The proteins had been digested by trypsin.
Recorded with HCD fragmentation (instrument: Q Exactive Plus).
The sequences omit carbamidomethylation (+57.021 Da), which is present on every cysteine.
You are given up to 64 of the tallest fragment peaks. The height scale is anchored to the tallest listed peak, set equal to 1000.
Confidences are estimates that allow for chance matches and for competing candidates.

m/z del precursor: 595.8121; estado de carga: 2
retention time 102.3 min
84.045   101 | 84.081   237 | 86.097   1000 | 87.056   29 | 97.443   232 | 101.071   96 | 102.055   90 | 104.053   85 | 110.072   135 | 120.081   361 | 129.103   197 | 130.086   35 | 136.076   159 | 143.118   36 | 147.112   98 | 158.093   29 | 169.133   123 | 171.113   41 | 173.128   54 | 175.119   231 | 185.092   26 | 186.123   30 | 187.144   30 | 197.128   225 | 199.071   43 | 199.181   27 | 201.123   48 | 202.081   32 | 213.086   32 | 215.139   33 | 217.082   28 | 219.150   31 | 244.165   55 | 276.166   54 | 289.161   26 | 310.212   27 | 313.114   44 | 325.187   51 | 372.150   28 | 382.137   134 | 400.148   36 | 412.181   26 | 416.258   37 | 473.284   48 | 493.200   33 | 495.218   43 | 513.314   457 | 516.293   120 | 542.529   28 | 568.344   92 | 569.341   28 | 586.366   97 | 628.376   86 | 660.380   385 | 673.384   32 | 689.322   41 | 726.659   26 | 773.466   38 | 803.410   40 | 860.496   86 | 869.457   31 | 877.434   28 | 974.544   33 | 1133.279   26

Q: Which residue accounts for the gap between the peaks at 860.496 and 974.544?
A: The gap amounts to 114.048; the matching residue is asparagine (N) at residue mass 114.043.

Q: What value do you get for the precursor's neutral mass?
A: (m/z − 1.00728) × 2 = 1189.610 Da.

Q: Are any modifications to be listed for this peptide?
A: No, none to report.

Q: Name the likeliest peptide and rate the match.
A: ESNSLFPAGIR
Assignment confidence: near certain

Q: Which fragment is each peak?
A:
84.045	imm E-18
86.097	imm L/I
87.056	imm N
102.055	a1
120.081	imm F
143.118	internal GI-28
158.093	y1-17
171.113	internal GI
173.128	internal SL-28
175.119	y1
199.071	b2-18
201.123	internal SL
202.081	internal SN
217.082	b2
313.114	b3-18
400.148	b4-18
416.258	y4
513.314	y5
660.380	y6
773.466	y7
860.496	y8
974.544	y9

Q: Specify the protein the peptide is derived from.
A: Ubiquitin carboxyl-terminal hydrolase 24 (Usp24, B1AY13), residues 1354 to 1364.

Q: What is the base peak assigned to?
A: At m/z 86.097 the ion is imm L/I, which denotes the immonium ion of leucine or isoleucine.

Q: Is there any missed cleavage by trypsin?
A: None present.

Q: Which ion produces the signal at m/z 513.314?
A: m/z: 513.314 | Ion: y5 | Description: the last 5 residues (PAGIR), charge 1+